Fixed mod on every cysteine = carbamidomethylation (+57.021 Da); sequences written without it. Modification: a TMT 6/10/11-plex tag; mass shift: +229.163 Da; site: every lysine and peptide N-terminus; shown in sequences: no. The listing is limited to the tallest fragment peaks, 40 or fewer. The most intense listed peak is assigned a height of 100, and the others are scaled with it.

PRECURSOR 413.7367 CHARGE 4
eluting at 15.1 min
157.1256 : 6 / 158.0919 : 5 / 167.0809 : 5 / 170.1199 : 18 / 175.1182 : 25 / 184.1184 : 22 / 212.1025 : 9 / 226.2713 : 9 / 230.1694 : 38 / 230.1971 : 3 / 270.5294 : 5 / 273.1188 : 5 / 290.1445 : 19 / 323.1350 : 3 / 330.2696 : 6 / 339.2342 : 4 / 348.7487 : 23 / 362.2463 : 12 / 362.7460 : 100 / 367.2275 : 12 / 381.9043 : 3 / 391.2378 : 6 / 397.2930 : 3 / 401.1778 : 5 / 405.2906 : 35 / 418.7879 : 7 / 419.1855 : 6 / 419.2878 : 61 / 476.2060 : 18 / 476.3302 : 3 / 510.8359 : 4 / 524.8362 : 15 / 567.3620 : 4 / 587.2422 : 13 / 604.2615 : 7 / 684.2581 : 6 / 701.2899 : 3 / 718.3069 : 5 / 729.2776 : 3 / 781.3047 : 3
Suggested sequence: HKLPNQGEDR
Match confidence: very high, 99%
Modified residues: only the fixed ones | Elemental formula: C65[13C]8H120N20[15N]2O21 | Precursor error: -1.8 ppm | Intensity explained: 69% | Bonds covered: 9 of 9 | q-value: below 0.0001 | Protein: Mitochondrial genome maintenance exonuclease 1 (MGME1, Q9BQP7) | Measured neutral mass: 1650.918 Da
Labelled peaks:
157.1256 : 6 <n/a> / 158.0919 : 5 <y1-NH3> / 167.0809 : 5 <n/a> / 170.1199 : 18 <n/a> / 175.1182 : 25 <y1> / 184.1184 : 22 <b1++> / 212.1025 : 9 <internal PN> / 226.2713 : 9 <n/a> / 230.1694 : 38 <cleaved tag> / 230.1971 : 3 <n/a> / 270.5294 : 5 <n/a> / 273.1188 : 5 <y2-NH3> / 290.1445 : 19 <y2> / 323.1350 : 3 <n/a> / 330.2696 : 6 <n/a> / 339.2342 : 4 <a1> / 348.7487 : 23 <n/a> / 362.2463 : 12 <n/a> / 362.7460 : 100 <b2++> / 367.2275 : 12 <b1> / 381.9043 : 3 <n/a> / 391.2378 : 6 <n/a> / 397.2930 : 3 <n/a> / 401.1778 : 5 <y3-H2O> / 405.2906 : 35 <n/a> / 418.7879 : 7 <n/a> / 419.1855 : 6 <y3> / 419.2878 : 61 <b3++> / 476.2060 : 18 <y4> / 476.3302 : 3 <n/a> / 510.8359 : 4 <n/a> / 524.8362 : 15 <b5++> / 567.3620 : 4 <n/a> / 587.2422 : 13 <y5-NH3> / 604.2615 : 7 <y5> / 684.2581 : 6 <n/a> / 701.2899 : 3 <y6-NH3> / 718.3069 : 5 <y6> / 729.2776 : 3 <n/a> / 781.3047 : 3 <n/a>

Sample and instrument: The biological material was derived from Homo sapiens. Sample details: strain: SaOS-2; material: osteosarcoma cells; tmt mix: MST4 overexpression and empty vector control, three replicates each. Protein digestion was performed with trypsin. MS/MS on Orbitrap Fusion, fragmentation by HCD.